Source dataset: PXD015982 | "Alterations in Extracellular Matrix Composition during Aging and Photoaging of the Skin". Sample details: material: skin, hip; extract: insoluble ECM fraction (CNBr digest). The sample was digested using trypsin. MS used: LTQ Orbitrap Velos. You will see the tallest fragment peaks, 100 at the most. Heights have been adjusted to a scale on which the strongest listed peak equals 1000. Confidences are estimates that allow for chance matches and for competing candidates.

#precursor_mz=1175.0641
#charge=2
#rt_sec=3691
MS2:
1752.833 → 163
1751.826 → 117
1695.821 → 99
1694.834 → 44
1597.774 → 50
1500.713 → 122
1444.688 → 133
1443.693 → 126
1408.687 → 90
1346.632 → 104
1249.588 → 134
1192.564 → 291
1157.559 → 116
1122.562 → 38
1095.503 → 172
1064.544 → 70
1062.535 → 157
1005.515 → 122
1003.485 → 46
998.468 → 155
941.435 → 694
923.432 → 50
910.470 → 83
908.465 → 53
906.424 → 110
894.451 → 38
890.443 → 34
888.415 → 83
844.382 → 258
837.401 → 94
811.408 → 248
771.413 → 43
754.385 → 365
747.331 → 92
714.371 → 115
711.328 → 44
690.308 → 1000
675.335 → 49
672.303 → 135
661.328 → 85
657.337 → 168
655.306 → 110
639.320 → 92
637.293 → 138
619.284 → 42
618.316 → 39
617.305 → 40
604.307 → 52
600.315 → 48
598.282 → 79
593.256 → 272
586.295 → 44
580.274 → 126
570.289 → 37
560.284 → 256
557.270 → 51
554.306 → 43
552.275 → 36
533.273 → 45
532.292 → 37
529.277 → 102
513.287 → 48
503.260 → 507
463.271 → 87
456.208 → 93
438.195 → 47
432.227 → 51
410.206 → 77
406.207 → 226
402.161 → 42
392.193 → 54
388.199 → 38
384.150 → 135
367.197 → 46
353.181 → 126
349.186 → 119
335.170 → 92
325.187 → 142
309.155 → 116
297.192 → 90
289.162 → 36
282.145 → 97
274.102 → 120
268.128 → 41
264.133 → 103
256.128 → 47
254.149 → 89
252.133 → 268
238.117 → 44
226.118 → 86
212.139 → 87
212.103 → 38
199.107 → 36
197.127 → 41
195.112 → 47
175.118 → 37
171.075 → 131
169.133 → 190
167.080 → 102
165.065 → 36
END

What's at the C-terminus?
Aspartate [D].

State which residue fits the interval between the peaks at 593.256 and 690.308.
That is a gap of 97.052, so it matches proline (P) (residue mass 97.053).

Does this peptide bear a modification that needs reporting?
No reportable modification.

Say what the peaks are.
593.256 (y6); 690.308 (y7); 747.331 (y8); 844.382 (y9); 941.435 (y10); 998.468 (y11); 1095.503 (y12); 1192.564 (y13); 1249.588 (y14); 1346.632 (y15); 1443.693 (y16); 1500.713 (y17); 1597.774 (y18); 1694.834 (y19); 1751.826 (y20); 274.102 (b3); 402.161 (b5); 598.282 (b7); 655.306 (b8); 906.424 (b11); 1003.485 (b12); 1157.559 (b14); 1408.687 (b17); 672.303 (y7-H2O); 923.432 (y10-H2O); 384.150 (b5-H2O); 580.274 (b7-H2O); 637.293 (b8-H2O); 888.415 (b11-H2O); 570.289 (a7); 169.133 (internal-PV-CO); 195.112 (internal-PP); 197.127 (internal-PV); 226.118 (internal-AGP); 238.117 (internal-PSA-H2O); 252.133 (internal-GPP); 254.149 (internal-GPV); 256.128 (internal-PSA); 264.133 (internal-PPS-H2O); 282.145 (internal-PPS); 309.155 (internal-GPPG); 325.187 (internal-AGPV); 349.186 (internal-PPGP); 353.181 (internal-PPSA); 406.207 (internal-PGPPG); 410.206 (internal-PPSAG); 503.260 (internal-PPGPPG); 533.273 (internal-PPGPPS); 557.270 (internal-PPSAGF); 1444.688 (y16 M+1); 1752.833 (y20 M+1)

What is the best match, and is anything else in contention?
TGDAGPVGPPGPPGPPGPPGPPSAGFD (0.99)

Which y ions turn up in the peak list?
y6, y7, y8, y9, y10, y11, y12, y13, y14, y15, y16, y17, y18, y19 and y20.

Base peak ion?
The peak at m/z 690.308 is assigned to y7, which represents the last 7 residues (PPSAGFD), charge 1+.

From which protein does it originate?
Collagen alpha-1(I) chain (COL1A1, P02452), residues 1171 to 1197.